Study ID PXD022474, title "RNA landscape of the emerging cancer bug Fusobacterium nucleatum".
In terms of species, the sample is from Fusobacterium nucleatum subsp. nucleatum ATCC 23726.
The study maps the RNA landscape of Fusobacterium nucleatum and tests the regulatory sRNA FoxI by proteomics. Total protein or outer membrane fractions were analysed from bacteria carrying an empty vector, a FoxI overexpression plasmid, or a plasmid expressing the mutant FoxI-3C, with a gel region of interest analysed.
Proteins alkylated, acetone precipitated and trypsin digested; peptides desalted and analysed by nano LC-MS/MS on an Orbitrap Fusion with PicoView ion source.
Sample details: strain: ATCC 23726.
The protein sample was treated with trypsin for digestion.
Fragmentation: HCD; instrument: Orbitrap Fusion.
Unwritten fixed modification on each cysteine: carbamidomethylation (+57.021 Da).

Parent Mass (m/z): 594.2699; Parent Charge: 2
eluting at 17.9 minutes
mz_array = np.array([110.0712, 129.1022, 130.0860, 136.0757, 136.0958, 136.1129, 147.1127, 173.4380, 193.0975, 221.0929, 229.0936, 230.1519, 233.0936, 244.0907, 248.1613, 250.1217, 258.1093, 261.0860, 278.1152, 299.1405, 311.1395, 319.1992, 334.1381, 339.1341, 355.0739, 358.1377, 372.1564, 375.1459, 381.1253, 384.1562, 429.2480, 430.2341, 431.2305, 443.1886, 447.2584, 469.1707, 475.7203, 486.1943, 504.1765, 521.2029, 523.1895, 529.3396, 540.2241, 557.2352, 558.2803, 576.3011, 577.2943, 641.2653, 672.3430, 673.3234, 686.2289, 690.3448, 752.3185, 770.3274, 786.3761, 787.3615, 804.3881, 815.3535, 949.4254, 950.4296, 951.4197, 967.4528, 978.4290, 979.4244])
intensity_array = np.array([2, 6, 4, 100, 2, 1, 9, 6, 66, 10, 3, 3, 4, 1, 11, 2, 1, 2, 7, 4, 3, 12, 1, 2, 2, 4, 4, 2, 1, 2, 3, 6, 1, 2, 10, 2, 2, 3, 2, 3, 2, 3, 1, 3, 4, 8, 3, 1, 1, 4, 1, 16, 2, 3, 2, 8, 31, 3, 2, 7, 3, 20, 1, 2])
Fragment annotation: y1 +K 147.1127 | y2 +T 248.1613 | y3 +A 319.1992 | y4 +Q 447.2584 | y5 +E 576.3011 | y6 +N 690.3448 | y7 +N 804.3881 | y8 +Y 967.4528 | b2 +GY 221.0929 | b3 +Y 384.1562 | y1-H2O 129.1022 | y1-NH3 130.0860 | y2-H2O 230.1519 | y4-H2O 429.2480 | y4-NH3 430.2341 | y6-NH3 673.3234 | y7-H2O 786.3761 | y7-NH3 787.3615 | y8-NH3 950.4296 | y8-NH3++ 475.7203 | a2 193.0975 | int. NN 229.0936 | int. YN-CO 250.1217 | int. EQ 258.1093 | int. YN 278.1152 | int. NNE 358.1377 | int. NEQA 443.1886 | int. NNEQ 486.1943 | int. YNNE 521.2029 | immonium Y 136.0757
Suggested sequence: GYYNNEQATK (confidence 0.99)
Formula: C51H74N14O19; Precursor mass error: -0.2 ppm; Share of listed intensity explained: 82%; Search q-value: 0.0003; Organism: Fusobacterium nucleatum; Stretches of unproven order: G1-Y2